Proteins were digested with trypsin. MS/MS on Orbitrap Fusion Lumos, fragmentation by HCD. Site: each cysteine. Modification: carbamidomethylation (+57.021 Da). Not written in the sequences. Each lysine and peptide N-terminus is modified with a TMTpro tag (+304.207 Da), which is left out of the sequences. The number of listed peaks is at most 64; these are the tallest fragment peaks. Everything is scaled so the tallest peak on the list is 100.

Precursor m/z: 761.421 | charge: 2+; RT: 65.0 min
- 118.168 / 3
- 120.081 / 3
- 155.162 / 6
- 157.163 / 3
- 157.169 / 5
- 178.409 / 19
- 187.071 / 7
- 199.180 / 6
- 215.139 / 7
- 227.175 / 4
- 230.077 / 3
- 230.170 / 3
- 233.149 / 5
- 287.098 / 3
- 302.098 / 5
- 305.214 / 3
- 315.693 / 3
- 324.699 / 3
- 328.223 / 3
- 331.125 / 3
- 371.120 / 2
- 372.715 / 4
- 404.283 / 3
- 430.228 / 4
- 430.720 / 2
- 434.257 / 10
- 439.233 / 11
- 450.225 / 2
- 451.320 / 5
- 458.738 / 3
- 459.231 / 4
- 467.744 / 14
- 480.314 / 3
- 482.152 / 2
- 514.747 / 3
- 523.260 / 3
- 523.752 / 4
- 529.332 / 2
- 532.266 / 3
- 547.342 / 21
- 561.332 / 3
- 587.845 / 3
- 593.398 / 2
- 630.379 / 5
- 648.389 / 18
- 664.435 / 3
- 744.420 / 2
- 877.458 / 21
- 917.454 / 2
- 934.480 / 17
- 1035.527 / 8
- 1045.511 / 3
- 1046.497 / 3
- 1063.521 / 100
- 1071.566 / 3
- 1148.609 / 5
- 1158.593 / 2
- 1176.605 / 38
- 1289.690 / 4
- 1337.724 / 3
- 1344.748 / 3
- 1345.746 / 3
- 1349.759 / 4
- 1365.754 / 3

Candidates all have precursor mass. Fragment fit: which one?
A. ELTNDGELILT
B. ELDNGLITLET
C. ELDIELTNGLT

Answer: A

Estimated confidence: 0.99
Fragment annotation:
y2	233.149
b1	434.257
b2	547.342
b3	648.389
b5	877.458
b6	934.480
b7	1063.521
b8	1176.605
b9	1289.690
y2-H2O	215.139
y3-H2O	328.223
y10-NH3	1071.566
b2-H2O	529.332
b3-H2O	630.379
b4-H2O	744.420
b6-NH3	917.454
b7-H2O	1045.511
b7-NH3	1046.497
b8-H2O	1158.593
a7	1035.527
a8	1148.609
internal GE	187.071
internal LI-CO	199.180
internal LI	227.175
internal ND	230.077
internal NDG	287.098
internal DGE	302.098
internal TND	331.125
whole tag	305.214